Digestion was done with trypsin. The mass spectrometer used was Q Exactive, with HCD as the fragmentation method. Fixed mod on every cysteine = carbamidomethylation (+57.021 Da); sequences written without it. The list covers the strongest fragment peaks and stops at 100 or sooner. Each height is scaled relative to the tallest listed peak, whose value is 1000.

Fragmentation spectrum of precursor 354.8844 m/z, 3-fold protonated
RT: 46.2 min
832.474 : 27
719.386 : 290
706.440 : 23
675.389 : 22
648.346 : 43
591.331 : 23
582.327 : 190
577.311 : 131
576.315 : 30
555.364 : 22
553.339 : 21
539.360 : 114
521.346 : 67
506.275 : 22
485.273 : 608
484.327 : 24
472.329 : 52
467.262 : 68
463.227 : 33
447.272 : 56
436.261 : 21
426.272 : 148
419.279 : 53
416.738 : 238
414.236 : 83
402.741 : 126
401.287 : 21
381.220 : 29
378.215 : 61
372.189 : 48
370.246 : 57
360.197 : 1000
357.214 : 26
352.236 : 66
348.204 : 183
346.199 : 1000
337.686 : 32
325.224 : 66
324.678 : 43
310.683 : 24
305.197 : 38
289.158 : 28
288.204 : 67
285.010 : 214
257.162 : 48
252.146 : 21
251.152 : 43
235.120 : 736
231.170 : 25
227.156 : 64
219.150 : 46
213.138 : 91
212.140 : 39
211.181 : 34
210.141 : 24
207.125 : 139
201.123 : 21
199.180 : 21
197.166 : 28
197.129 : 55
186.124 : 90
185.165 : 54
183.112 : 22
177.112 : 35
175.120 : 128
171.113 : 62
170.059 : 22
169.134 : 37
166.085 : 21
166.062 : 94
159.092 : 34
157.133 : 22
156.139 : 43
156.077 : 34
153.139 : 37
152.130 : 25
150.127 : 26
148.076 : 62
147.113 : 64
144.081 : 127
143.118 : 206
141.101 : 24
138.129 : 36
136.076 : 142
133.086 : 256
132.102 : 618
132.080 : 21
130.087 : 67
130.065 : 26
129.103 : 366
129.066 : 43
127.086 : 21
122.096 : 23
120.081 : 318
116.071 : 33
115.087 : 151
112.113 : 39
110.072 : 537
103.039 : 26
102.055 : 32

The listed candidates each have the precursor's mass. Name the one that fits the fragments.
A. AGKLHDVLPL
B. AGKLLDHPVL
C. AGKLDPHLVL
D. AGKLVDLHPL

C. b and y ions that find a matching peak: 4 for A, 7 for B, 11 for C and 4 for D.

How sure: 99%
Marked peaks: [(110.07, "imm H"), (129.07, "b2"), (132.10, "y1"), (177.11, "b4-NH3++"), (231.17, "y2"), (257.16, "b3"), (348.20, "internal-PHL"), (352.24, "b4-H2O"), (357.21, "internal-KLD"), (360.20, "b7++"), (370.25, "b4"), (414.24, "internal-GKLD"), (416.74, "b8++"), (447.27, "internal-PHLV"), (467.26, "b5-H2O"), (485.27, "b5"), (582.33, "b6"), (675.39, "y6-H2O"), (719.39, "b7"), (832.47, "b8")]